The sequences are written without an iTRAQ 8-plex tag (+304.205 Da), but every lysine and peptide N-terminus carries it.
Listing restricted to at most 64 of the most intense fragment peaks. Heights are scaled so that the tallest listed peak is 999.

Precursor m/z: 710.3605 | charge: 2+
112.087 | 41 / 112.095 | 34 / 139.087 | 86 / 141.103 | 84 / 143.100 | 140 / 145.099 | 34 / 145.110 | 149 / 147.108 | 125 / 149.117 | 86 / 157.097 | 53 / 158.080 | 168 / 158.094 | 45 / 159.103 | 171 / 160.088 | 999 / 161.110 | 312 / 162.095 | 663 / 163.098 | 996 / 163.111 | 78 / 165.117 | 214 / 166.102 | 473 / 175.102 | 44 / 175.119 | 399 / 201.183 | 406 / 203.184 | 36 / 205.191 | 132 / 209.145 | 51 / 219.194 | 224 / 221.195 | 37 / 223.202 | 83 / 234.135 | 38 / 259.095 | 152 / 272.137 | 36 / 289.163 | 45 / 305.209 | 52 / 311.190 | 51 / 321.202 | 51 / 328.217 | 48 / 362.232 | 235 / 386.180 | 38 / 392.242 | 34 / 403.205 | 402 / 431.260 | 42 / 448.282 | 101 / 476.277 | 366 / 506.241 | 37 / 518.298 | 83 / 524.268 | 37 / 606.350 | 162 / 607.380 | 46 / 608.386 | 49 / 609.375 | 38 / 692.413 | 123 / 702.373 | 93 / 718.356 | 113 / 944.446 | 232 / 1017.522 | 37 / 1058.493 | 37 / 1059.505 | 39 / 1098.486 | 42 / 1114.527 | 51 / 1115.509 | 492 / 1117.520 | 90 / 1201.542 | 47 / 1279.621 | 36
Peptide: GNPELSDNNR (confident)
Mods: only the fixed ones
Share of listed intensity explained: 23%
Cleavages seen: 6 of 9
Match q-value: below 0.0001
Species: Acanthochromis polyacanthus
Order not fixed by the main ion series: P3-E4, L5-D7
Assignments:
* 175.119 = y(1)
* 289.163 = y(2)
* 403.205 = y(3)
* 718.356 = y(6)
* 944.446 = y(8)
* 1058.493 = y(9)
* 362.232 = b(1)
* 476.277 = b(2)
* 702.373 = b(4)
* 1017.522 = b(7)
* 158.094 = y(1)-NH3
* 272.137 = y(2)-NH3
* 386.180 = y(3)-NH3
* 1114.527 = b(8)-NH3
* 448.282 = a(2)
* 112.087 = immonium R-NH3
* 1059.505 = y(9) M+1

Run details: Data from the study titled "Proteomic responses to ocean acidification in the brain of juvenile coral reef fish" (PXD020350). Origin (species): Acanthochromis polyacanthus. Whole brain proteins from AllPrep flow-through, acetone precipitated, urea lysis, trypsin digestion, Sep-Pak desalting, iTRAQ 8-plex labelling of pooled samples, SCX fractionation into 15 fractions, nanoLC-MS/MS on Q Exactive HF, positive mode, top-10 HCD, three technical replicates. Experimental condition: material: whole brain; time: juvenile, 5 weeks old; extract: protein, tryptic peptides, SCX fractionated; mixed channels: control and elevated CO2 (short-term, long-term, inter-generational) for sensitive and tolerant parental phenotypes. The peptides result from digestion with trypsin. The data come from Q Exactive HF.